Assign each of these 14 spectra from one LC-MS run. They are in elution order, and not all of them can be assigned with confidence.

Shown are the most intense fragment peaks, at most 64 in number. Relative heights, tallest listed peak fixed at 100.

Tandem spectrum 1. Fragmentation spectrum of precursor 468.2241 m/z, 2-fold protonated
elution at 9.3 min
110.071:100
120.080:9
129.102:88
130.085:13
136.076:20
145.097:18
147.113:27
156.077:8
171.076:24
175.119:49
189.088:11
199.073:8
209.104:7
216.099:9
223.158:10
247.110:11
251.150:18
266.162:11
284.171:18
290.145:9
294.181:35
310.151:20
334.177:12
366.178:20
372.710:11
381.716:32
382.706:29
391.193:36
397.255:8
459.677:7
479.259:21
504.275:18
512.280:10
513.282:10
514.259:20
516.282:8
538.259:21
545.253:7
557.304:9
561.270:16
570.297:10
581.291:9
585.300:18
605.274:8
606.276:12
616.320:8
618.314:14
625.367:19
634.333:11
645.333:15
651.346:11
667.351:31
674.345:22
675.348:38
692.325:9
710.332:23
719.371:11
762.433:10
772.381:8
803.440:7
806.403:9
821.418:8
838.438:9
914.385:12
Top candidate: ESTNITDR, probability 90%
Explained peaks: [(175.119, "y1"), (290.145, "y2"), (391.193, "y3"), (504.275, "y4"), (618.314, "y5"), (719.371, "y6"), (806.403, "y7"), (545.253, "b5"), (199.073, "b2-H2O"), (189.088, "a2")]

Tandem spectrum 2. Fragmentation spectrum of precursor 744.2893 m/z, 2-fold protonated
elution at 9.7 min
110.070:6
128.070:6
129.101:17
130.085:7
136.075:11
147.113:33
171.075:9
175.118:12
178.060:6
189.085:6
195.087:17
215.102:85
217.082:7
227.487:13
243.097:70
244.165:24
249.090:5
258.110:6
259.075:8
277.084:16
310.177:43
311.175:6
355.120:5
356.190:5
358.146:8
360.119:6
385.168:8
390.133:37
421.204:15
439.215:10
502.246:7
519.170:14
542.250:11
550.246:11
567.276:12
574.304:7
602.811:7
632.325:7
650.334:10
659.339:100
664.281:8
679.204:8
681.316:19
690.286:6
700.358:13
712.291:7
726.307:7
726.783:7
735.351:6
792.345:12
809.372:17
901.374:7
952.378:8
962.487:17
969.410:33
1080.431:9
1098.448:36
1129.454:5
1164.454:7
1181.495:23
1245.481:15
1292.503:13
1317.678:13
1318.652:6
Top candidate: (+26.02)-SEM(+15.99)EC(+57.02)QNQEYK, probability 90%
Explained peaks: [(147.113, "y1"), (310.177, "y2"), (439.215, "y3"), (567.276, "y4"), (681.316, "y5"), (809.372, "y6"), (969.410, "y7"), (1098.448, "y8"), (1245.481, "y9"), (243.097, "b2"), (390.133, "b3"), (519.170, "b4"), (679.204, "b5"), (129.101, "y1-H2O"), (130.085, "y1-NH3"), (421.204, "y3-H2O"), (550.246, "y4-NH3"), (664.281, "y5-NH3"), (792.345, "y6-NH3"), (952.378, "y7-NH3"), (1080.431, "y8-H2O"), (215.102, "a2"), (712.291, "precursor-CH4SO++"), (249.090, "internal EM(+15.99)-CO"), (258.110, "internal QE"), (259.075, "internal EM(+15.99)-H2O"), (277.084, "internal EM(+15.99)"), (136.075, "Y immonium")]

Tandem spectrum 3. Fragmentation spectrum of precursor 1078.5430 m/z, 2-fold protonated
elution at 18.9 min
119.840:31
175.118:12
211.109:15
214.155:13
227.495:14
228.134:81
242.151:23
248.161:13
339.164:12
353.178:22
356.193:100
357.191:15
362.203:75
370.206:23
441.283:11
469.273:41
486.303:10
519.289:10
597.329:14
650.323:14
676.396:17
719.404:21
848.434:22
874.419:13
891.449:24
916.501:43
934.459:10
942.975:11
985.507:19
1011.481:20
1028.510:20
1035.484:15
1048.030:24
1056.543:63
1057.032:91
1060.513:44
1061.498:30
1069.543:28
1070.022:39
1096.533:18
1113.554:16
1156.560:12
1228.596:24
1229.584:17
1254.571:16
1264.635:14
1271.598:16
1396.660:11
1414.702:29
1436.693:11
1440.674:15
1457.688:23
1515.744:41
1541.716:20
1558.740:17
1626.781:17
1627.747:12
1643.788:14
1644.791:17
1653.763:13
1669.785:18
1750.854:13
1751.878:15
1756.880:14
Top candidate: VQQLQTSVDQHGDSLRN(+0.98)TK with an M+1 precursor, probability 60%
Explained peaks: [(248.161, "y2"), (519.289, "y4"), (719.404, "y6"), (891.449, "y8"), (1028.510, "y9"), (1156.560, "y10"), (1271.598, "y11"), (1457.688, "y13"), (1558.740, "y14"), (228.134, "b2"), (356.193, "b3"), (469.273, "b4"), (597.329, "b5"), (1264.635, "b11"), (1436.693, "b13"), (874.419, "y8-NH3"), (1011.481, "y9-NH3"), (1254.571, "y11-NH3"), (1440.674, "y13-NH3"), (1541.716, "y14-NH3"), (1669.785, "y15-NH3"), (211.109, "b2-NH3"), (339.164, "b3-NH3"), (441.283, "a4"), (1069.543, "precursor-NH3++"), (370.206, "internal QQL")]

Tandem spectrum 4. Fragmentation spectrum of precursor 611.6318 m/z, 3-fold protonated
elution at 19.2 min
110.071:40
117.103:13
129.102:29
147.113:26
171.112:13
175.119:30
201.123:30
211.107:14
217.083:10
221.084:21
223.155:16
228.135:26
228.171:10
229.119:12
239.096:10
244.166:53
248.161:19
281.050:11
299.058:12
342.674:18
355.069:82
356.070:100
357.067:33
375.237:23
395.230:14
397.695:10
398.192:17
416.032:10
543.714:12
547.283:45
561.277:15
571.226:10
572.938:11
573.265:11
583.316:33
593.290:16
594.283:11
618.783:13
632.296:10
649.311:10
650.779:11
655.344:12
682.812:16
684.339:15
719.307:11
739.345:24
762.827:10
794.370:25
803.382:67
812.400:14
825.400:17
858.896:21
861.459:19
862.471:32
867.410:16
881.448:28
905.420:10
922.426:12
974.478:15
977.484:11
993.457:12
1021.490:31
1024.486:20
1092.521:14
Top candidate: VQQLQTSVDQHGDSLR + a sodium ion in place of a proton (+21.982 Da) (site open), probability 90%
Explained peaks: [(175.119, "y1"), (375.237, "y3"), (547.283, "y5"), (684.339, "y6"), (342.674, "y6++"), (812.400, "y7"), (618.783, "y11++"), (682.812, "y12++"), (739.345, "y13++"), (803.382, "y14++"), (867.410, "y15++"), (228.135, "b2"), (1021.490, "b9"), (397.695, "y7-H2O++"), (398.192, "y7-NH3++"), (794.370, "y14-H2O++"), (858.896, "y15-NH3++"), (211.107, "b2-NH3"), (110.071, "H immonium")]

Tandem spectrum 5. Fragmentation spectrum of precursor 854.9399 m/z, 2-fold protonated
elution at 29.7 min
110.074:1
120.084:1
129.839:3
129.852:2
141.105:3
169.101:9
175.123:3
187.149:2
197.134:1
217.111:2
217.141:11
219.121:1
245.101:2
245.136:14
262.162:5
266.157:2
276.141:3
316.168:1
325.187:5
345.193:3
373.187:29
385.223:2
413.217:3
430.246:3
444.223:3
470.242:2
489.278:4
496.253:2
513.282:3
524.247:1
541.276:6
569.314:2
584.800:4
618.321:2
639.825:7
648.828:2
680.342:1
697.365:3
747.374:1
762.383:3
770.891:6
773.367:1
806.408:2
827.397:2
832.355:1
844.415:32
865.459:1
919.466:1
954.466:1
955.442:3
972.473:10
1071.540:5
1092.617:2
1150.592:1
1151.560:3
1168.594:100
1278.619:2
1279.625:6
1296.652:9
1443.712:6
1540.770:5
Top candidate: PAPFQPVQPEESQVR, probability 99%
Explained peaks: [(489.278, "y4"), (618.321, "y5"), (844.415, "y7"), (972.473, "y8"), (1071.540, "y9"), (1168.594, "y10"), (584.800, "y10++"), (1296.652, "y11"), (648.828, "y11++"), (1443.712, "y12"), (1540.770, "y13"), (770.891, "y13++"), (806.408, "y14++"), (413.217, "b4"), (541.276, "b5"), (865.459, "b8"), (385.223, "y3-NH3"), (954.466, "y8-H2O"), (955.442, "y8-NH3"), (1150.592, "y10-H2O"), (1151.560, "y10-NH3"), (1279.625, "y11-NH3"), (639.825, "y11-H2O++"), (762.383, "y13-NH3++"), (524.247, "b5-NH3"), (513.282, "a5"), (325.187, "internal QPV"), (373.187, "internal PFQ"), (444.223, "internal APFQ"), (470.242, "internal PFQP"), (697.365, "internal PFQPVQ")]

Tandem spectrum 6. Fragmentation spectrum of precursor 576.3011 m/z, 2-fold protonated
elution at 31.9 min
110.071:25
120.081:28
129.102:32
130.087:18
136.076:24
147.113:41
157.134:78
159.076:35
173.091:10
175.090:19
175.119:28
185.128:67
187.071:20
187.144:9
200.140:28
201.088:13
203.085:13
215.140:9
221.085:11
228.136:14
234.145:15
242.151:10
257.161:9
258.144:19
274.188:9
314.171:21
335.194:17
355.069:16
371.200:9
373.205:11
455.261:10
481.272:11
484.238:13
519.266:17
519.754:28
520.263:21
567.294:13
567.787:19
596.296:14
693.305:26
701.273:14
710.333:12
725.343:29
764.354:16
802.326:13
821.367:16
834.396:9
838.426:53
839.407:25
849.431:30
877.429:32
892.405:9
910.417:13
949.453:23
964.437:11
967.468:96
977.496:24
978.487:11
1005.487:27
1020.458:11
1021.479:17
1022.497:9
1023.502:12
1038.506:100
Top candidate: LAELEDALQK, carrying a sodium ion in place of a proton (+21.982 Da) at an undetermined site, probability 90%
Explained peaks: [(147.113, "y1"), (596.296, "y5"), (725.343, "y6"), (838.426, "y7"), (967.468, "y8"), (484.238, "y8++"), (1038.506, "y9"), (519.754, "y9++"), (185.128, "b2"), (314.171, "b3"), (693.305, "b6"), (877.429, "b8"), (1005.487, "b9"), (129.102, "y1-H2O"), (130.087, "y1-NH3"), (257.161, "y2-H2O"), (258.144, "y2-NH3"), (949.453, "y8-H2O"), (1021.479, "y9-NH3"), (157.134, "a2"), (849.431, "a8"), (977.496, "a9"), (567.294, "precursor-H2O++"), (567.787, "precursor-NH3++"), (173.091, "internal AE-CO"), (201.088, "internal AE"), (242.151, "internal LQ")]

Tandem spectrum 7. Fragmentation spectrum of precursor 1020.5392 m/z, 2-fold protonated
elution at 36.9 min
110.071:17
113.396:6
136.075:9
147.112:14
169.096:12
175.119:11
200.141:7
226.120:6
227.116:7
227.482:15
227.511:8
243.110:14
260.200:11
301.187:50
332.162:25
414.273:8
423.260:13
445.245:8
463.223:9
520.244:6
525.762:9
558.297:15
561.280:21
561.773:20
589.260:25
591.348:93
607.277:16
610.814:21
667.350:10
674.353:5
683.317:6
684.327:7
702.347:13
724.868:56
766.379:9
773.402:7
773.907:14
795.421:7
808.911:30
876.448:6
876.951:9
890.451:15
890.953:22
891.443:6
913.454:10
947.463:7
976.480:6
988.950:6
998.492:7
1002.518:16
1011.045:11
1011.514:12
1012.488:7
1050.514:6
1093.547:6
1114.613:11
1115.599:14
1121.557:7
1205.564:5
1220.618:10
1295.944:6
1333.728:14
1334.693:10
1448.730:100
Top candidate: SRPQPAEFHAVLDPAYIK with an M+1 precursor, probability 99%
Explained peaks: [(147.112, "y1"), (260.200, "y2"), (423.260, "y3"), (591.348, "y5"), (766.379, "b7"), (913.454, "b8"), (1050.514, "b9"), (525.762, "b9++"), (1121.557, "b10"), (561.280, "b10++"), (1220.618, "b11"), (610.814, "b11++"), (1333.728, "b12"), (667.350, "b12++"), (1448.730, "b13"), (724.868, "b13++"), (773.402, "b14++"), (808.911, "b15++"), (890.451, "b16++"), (227.116, "b2-NH3"), (1011.045, "precursor-H2O++"), (1011.514, "precursor-NH3++"), (169.096, "internal PA"), (226.120, "internal PQ"), (332.162, "internal PAY"), (445.245, "internal PAYI"), (110.071, "H immonium"), (136.075, "Y immonium"), (773.907, "b14++ isotope"), (890.953, "b16++ isotope")]

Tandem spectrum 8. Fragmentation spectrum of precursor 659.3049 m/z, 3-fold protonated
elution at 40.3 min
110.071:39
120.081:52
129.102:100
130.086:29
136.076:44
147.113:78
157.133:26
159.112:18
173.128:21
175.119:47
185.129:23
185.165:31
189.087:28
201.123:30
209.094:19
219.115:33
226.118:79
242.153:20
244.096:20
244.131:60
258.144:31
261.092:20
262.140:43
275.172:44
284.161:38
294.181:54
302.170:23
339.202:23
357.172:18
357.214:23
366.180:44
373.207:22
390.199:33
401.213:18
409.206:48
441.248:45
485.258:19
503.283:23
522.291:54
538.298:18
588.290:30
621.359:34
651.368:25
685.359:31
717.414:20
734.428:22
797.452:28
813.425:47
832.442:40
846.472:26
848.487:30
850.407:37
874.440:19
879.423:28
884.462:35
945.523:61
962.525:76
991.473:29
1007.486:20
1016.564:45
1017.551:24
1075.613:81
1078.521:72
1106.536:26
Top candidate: VSC(+57.02)THFQC(+57.02)AAGAFSYLR with an M+1 precursor, probability 90%
Explained peaks: [(175.119, "y1"), (538.298, "y4"), (813.425, "y7"), (884.462, "y8"), (159.112, "a2"), (110.071, "H immonium"), (120.081, "F immonium"), (136.076, "Y immonium")]

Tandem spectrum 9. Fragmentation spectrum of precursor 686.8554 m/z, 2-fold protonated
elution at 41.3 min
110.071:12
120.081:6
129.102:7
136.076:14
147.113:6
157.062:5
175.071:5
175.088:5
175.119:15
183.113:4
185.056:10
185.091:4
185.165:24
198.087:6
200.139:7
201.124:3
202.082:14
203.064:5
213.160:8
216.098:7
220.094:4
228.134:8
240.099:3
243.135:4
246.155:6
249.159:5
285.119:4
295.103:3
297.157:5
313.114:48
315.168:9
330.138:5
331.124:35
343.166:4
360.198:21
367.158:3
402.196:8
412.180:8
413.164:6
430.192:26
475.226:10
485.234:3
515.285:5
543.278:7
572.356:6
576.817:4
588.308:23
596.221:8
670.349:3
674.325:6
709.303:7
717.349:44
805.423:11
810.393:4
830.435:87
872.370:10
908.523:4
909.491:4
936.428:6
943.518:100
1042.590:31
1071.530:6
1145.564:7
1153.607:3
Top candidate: N(+0.98)SQVILEIDNAR, probability 80%; or NSQ(+0.98)VILEIDNAR, probability 15%
Explained peaks, taking the likeliest candidate: [(175.119, "y1"), (246.155, "y2"), (360.198, "y3"), (475.226, "y4"), (588.308, "y5"), (717.349, "y6"), (830.435, "y7"), (943.518, "y8"), (1042.590, "y9"), (203.064, "b2"), (331.124, "b3"), (430.192, "b4"), (543.278, "b5"), (576.817, "y10-H2O++"), (185.056, "b2-H2O"), (313.114, "b3-H2O"), (412.180, "b4-H2O"), (413.164, "b4-NH3"), (175.071, "a2"), (402.196, "a4"), (515.285, "a5"), (185.165, "internal VI-CO"), (198.087, "internal SQ-H2O"), (200.139, "internal QV-CO"), (213.160, "internal VI"), (216.098, "internal SQ"), (228.134, "internal QV"), (243.135, "internal LE"), (297.157, "internal SQV-H2O"), (315.168, "internal SQV")]

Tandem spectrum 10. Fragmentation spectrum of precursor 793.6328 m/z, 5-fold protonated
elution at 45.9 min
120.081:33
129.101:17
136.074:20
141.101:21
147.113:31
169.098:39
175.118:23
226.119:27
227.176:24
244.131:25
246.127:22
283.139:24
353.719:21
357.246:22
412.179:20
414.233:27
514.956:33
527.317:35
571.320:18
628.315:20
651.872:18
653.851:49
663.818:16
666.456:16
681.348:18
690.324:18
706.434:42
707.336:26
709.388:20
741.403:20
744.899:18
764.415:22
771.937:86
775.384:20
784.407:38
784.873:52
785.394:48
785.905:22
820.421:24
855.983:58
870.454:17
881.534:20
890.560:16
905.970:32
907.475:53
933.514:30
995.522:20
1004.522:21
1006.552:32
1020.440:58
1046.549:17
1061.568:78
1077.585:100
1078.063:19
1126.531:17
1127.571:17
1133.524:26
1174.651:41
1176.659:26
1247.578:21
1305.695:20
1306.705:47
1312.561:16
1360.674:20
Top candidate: KEEQLLEQQEGQLKQPVFVPAPGQVQETHPVLPLK with an M+2 precursor, probability 25%; or KEEQLLEQQ(+0.98)EGQLKQPVFVPAPGQVQETHPVLPLK with an M+1 precursor, probability 10%; or KEEQLLEQ(+0.98)QEGQLKQPVFVPAPGQVQETHPVLPLK with an M+1 precursor, probability 10%; or KEEQLLEQQEGQLKQ(+0.98)PVFVPAPGQVQETHPVLPLK with an M+1 precursor, probability 5%
Explained peaks, taking the likeliest candidate: [(147.113, "y1"), (357.246, "y3"), (666.456, "y6"), (771.937, "y14++"), (514.956, "y14+++"), (855.983, "y16++"), (741.403, "b6"), (870.454, "b7"), (628.315, "b10++"), (129.101, "y1-H2O"), (120.081, "F immonium")]

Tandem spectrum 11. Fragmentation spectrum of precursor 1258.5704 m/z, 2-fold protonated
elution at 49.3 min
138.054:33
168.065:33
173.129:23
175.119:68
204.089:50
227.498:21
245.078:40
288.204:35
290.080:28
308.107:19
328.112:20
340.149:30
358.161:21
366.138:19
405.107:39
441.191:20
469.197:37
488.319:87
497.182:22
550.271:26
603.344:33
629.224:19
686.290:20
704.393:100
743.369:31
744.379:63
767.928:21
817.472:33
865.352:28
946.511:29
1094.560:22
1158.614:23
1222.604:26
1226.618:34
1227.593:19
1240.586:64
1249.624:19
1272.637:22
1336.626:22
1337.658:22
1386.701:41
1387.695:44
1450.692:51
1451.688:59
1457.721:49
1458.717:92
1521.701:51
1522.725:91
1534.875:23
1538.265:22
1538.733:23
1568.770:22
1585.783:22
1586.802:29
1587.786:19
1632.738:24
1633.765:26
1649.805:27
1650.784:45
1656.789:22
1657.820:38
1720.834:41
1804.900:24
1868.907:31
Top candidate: ELDEC(+57.02)FAQANDQM(+15.99)EITDSLIR with an M+2 precursor, probability 99%
Explained peaks: [(175.119, "y1"), (288.204, "y2"), (488.319, "y4"), (603.344, "y5"), (704.393, "y6"), (817.472, "y7"), (946.511, "y8"), (1336.626, "y11"), (1450.692, "y12"), (1521.701, "y13"), (1649.805, "y14"), (1720.834, "y15"), (358.161, "b3"), (865.352, "b7"), (1272.637, "y11-CH4SO"), (1457.721, "y13-CH4SO"), (1585.783, "y14-CH4SO"), (1632.738, "y14-NH3"), (340.149, "b3-H2O"), (469.197, "b4-H2O"), (629.224, "b5-H2O"), (405.107, "internal DEC(+57.02)"), (1451.688, "y12 isotope"), (1458.717, "y13-CH4SO isotope")]

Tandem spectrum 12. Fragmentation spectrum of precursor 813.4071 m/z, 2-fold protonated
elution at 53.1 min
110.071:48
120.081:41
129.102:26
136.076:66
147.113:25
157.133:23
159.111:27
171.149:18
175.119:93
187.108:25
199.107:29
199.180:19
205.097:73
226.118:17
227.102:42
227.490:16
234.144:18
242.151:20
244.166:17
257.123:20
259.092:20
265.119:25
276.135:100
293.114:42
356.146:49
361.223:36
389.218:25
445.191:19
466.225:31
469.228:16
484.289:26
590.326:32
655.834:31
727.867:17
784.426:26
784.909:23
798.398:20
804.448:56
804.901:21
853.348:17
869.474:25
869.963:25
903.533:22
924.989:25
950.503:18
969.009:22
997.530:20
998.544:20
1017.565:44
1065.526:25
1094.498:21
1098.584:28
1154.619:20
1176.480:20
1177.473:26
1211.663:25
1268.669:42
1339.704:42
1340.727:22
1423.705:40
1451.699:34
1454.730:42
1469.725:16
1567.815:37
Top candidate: unknown

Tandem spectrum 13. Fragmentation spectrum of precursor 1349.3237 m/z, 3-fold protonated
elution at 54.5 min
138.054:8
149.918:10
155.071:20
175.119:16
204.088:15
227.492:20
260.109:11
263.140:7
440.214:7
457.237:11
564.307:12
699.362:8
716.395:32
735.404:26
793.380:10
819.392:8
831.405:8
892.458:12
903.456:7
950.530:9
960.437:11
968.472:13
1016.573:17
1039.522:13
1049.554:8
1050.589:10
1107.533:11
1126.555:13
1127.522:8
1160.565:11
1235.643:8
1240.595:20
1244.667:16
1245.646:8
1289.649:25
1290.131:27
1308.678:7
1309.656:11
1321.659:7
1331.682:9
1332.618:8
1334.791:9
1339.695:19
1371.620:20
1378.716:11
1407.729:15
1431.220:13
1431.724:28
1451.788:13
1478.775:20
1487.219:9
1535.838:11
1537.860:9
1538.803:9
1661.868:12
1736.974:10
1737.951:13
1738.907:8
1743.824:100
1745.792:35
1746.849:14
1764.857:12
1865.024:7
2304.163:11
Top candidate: GISQAIEENLEPWPQAWDDSVLN(+0.98)GSLLLHDPSASINK with an M+1 precursor, probability 50%; or GISQAIEENLEPWPQ(+0.98)AWDDSVLNGSLLLHDPSASINK with an M+1 precursor, probability 5%
Explained peaks, taking the likeliest candidate: [(716.395, "y7"), (831.405, "y8"), (968.472, "y9"), (1451.788, "y14"), (1289.649, "y24++"), (1431.220, "y26++"), (457.237, "b5"), (699.362, "b7"), (1661.868, "y16-H2O"), (1039.522, "y20-H2O++"), (1487.219, "y27-NH3++"), (440.214, "b5-NH3"), (1746.849, "b16-NH3"), (1431.724, "y26++ isotope")]

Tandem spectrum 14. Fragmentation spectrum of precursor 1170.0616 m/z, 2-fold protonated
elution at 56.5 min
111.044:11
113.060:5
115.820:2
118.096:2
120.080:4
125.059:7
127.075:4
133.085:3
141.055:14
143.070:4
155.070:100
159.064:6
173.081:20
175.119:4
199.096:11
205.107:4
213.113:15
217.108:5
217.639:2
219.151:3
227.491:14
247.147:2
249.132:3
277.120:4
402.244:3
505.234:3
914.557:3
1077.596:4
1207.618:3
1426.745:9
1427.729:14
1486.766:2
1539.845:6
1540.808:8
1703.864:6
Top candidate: MDFELYLGYEYVTALQ(+0.98)NLR, probability 30%
Explained peaks: [(175.119, "y1"), (402.244, "y3"), (1207.618, "y10"), (1427.729, "y12"), (1540.808, "y13"), (1703.864, "y14"), (120.080, "F immonium")]

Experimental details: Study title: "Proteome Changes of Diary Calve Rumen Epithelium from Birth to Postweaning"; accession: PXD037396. Sample species: Bos taurus. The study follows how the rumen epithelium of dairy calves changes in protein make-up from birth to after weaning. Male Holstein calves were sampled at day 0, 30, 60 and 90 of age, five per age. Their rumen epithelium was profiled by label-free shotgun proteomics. Sample details: strain: Holstein; material: rumen epithelium. Digest: trypsin. Acquisition: HCD on Q Exactive HF.